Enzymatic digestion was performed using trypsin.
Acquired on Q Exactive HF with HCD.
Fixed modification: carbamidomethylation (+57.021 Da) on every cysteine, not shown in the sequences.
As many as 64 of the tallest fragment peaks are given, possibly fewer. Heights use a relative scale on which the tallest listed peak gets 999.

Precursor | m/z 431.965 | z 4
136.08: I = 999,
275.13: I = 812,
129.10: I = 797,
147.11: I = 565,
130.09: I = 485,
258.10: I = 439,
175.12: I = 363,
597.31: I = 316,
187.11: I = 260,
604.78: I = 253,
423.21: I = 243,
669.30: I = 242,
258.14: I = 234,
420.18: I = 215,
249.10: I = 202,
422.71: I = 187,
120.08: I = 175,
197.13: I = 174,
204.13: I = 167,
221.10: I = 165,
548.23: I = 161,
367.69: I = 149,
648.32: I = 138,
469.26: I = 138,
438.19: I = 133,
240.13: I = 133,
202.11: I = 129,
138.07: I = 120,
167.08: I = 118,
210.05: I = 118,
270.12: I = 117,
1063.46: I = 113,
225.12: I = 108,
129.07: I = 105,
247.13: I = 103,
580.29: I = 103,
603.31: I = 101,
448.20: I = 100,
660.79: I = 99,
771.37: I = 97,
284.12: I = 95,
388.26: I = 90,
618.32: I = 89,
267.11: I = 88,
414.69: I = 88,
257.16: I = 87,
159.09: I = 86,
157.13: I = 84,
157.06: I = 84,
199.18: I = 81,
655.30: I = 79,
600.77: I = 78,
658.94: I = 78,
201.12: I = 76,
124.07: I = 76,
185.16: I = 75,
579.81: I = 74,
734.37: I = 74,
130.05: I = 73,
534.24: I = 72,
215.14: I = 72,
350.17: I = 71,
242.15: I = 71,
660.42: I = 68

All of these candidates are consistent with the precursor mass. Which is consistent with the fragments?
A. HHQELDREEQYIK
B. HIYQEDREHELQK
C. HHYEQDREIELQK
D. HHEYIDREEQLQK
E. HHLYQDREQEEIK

Final answer: C, HHYEQDREIELQK.

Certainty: 99%
Fragment matches:
- y1-H2O, 129.10
- y1-NH3, 130.09
- imm(Y), 136.08
- b2²⁺, 138.07
- y1, 147.11
- int LQ, 242.15
- a2, 247.13
- y2-H2O, 257.16
- y2-NH3, 258.14
- b2, 275.13
- b4²⁺, 284.12
- y3, 388.26
- b3-H2O, 420.18
- b3, 438.19
- b8²⁺, 548.23
- y9²⁺, 579.81
- b9²⁺, 604.78
- b10-NH3²⁺, 660.79
- b10²⁺, 669.30